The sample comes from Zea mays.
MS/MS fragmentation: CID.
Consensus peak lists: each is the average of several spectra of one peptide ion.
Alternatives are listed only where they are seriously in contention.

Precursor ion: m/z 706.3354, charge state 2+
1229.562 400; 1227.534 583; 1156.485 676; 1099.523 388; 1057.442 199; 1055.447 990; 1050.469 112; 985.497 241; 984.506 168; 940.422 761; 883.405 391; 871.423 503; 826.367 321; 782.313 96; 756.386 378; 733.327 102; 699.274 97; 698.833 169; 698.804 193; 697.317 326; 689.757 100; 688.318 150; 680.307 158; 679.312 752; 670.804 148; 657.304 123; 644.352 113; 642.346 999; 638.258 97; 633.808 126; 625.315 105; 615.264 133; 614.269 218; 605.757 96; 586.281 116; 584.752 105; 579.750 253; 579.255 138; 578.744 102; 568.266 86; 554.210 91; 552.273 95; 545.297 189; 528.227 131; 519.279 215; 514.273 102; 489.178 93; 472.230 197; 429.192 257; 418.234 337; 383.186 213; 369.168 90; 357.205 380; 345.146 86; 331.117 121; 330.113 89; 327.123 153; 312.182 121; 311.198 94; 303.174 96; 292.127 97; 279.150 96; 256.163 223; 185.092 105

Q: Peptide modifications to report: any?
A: Yes, the peptide bears carbamidomethylation on C9.

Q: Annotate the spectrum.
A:
  1055.447 y_10
  940.422 y_9
  679.312 y_6
  1156.485 y_11
  1227.534 y_12
  883.405 y_8
  357.205 b_4
  418.234 y_4
  697.317 parent-H2O++
  826.367 y_7
  256.163 b_3
  614.269 y_12++
  519.279 y_5
  472.230 b_5
  680.307 y_6 13C
  670.804 y_13++
  579.255 y_11++ 13C
  528.227 y_10++
  331.117 int(TDGG)
  586.281 b_7
  733.327 b_8
  578.744 y_11++
  605.757 y_12-NH3++
  568.266 b_7-H2O

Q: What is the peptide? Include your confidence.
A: ALATDGGFC(+57.02)TGSVR
Estimated probability: 99%

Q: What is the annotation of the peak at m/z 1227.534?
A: It is y_12 at m/z 1227.534: the last 12 residues (ATDGGFCTGSVR), charge 1+.